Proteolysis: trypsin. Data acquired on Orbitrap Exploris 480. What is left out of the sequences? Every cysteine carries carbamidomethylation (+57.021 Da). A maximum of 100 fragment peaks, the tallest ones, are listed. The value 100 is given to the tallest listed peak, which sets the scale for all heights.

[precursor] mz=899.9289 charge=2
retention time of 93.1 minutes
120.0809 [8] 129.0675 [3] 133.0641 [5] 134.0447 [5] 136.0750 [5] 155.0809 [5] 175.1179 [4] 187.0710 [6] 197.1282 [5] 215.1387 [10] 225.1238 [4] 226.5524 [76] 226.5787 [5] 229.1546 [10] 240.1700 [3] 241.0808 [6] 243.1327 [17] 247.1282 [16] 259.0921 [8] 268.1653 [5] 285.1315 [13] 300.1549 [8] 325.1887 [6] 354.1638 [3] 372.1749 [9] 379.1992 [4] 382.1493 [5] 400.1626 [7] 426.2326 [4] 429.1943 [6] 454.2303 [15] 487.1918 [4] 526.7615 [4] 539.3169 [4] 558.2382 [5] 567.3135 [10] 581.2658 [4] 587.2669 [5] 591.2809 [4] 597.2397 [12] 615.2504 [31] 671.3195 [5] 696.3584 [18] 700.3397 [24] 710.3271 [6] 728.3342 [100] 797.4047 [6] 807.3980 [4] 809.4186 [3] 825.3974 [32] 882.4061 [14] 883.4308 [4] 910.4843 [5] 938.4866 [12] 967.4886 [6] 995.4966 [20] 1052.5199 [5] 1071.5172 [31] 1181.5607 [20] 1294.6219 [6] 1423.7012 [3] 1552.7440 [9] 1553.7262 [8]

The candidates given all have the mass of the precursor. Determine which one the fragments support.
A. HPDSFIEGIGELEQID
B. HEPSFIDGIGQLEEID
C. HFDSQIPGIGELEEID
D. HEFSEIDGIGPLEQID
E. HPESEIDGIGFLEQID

C, that is, HFDSQIPGIGELEEID.

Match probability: 99%
Peak identities:
120.0809: F immonium
134.0447: y1+
155.0809: int. PG
187.0710: int. GE
215.1387: int. EL-CO
225.1238: int. EL-H2O
241.0808: int. EE-H2O
243.1327: int. EL
247.1282: y2+
259.0921: int. EE
268.1653: int. IPG
285.1315: b2+
300.1549: int. IGE
325.1887: int. PGIG
354.1638: int. ELE-H2O
372.1749: int. ELE
382.1493: b3-H2O+
400.1626: b3+
426.2326: int. SQIP
429.1943: int. GELE
454.2303: int. PGIGE
487.1918: b4+
526.7615: b10++
567.3135: int. PGIGEL
591.2809: b11++
597.2397: b5-H2O+
615.2504: b5+
700.3397: a6+
710.3271: b6-H2O+
728.3342: b6+
825.3974: b7+
882.4061: b8+
995.4966: b9+
1052.5199: b10+
1071.5172: y10+
1181.5607: b11+
1294.6219: b12+
1423.7012: b13+
1552.7440: b14+